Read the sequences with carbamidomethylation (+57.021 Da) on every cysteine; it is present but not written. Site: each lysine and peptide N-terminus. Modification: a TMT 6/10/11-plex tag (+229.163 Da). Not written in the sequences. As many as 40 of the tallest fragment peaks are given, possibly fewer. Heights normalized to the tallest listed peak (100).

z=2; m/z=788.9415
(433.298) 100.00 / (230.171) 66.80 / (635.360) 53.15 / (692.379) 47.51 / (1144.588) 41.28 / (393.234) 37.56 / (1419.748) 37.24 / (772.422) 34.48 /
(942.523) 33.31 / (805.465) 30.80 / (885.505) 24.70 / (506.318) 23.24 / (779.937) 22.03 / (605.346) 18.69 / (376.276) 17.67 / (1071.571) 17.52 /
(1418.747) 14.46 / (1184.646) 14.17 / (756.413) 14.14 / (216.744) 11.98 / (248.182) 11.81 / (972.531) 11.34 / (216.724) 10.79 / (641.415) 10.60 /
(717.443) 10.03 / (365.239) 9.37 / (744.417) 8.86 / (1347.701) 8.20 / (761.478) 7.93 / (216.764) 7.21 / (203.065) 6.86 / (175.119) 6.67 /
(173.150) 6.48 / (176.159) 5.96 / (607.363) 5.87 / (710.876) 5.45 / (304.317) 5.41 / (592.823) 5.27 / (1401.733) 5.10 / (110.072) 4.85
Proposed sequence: YLEHLSGDGK (very strong, 99%)
PTMs: only the fixed ones
Molecular formula: C65[13C]8H115N15[15N]2O21
Mass error: +1.4 ppm
Intensity explained: 76%
Bonds covered: 8 of 9
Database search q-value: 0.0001
Taxon: Rattus norvegicus
Neutral mass: 1575.868 Da
Annotated peaks: immonium H at 110.07, whole tag at 230.17, a1 at 365.24, y1 at 376.28, b1 at 393.23, y2 at 433.30, b2 at 506.32, y9++ at 592.82, y4 at 605.35, a3 at 607.36, b3 at 635.36, y5 at 692.38, b4 at 772.42, p-H2O++ at 779.94, y6 at 805.47, b5 at 885.51, y7 at 942.52, b6 at 972.53, y8 at 1071.57, b8 at 1144.59, y9 at 1184.65

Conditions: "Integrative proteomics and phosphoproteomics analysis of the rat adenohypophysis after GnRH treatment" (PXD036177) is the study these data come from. The sample was prepared from Rattus norvegicus. Recorded for this sample: material: adenohypophysis; multiplexed conditions: negative control and GnRH (gonadorelin) treated. The proteins underwent trypsin digestion. Fragmentation: HCD; instrument: Q Exactive HF.